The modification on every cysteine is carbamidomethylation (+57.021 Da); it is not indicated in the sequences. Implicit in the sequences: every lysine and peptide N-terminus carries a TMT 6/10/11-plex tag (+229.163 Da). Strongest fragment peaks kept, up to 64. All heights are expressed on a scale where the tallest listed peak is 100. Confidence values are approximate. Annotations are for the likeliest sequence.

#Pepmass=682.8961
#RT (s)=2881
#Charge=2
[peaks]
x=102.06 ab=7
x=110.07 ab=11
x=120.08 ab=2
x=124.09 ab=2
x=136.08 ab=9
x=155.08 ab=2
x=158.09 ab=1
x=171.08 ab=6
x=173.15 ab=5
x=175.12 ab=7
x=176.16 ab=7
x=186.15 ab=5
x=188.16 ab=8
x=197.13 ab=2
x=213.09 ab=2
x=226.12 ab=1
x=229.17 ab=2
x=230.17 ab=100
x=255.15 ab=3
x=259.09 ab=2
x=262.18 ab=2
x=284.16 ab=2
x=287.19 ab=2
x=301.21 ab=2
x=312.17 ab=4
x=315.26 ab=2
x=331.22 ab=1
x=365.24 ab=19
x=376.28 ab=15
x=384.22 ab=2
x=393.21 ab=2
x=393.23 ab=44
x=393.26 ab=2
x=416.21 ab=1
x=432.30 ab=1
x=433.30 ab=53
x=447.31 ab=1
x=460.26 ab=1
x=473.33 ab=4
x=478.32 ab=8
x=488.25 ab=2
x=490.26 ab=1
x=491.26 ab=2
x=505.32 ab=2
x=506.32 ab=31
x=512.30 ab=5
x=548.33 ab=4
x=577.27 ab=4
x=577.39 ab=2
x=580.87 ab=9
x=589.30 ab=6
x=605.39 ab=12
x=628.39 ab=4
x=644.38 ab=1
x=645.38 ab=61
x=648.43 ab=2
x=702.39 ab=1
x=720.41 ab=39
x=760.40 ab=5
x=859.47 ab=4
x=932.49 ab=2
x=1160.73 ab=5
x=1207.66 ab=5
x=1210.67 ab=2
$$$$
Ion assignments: y1 at 376.28, y2 at 433.30, y3 at 548.33, y4 at 645.38, y5 at 760.40, y6 at 859.47, b1 at 393.23, b2 at 506.32, b3 at 605.39, b4 at 720.41, b6 at 932.49, a1 at 365.24, a2 at 478.32, a3 at 577.39, int(DP) at 213.09, Y immonium at 136.08, tag ion at 230.17
First choice: YLVDPDGK
Probability correct: 99%
Modified residues: only the fixed ones
Mass error: +1.7 ppm
Intensity explained: 73%
Bond coverage: 7 of 7
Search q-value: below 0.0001
Organism: Mus musculus
Neutral mass: 1363.778 Da

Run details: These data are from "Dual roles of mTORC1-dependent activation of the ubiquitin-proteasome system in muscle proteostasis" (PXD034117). Source species: Mus musculus. Proteomics of mouse muscle with chronic mTORC1 stimulation through muscle-specific Tsc1 deletion, with or without PKB/Akt stimulation, compared with controls. The study tests how mTORC1 drives ubiquitin-proteasome system stimulation and muscle atrophy. Sample details: material: skeletal muscle. Protease: trypsin. The instrument was Q Exactive HF.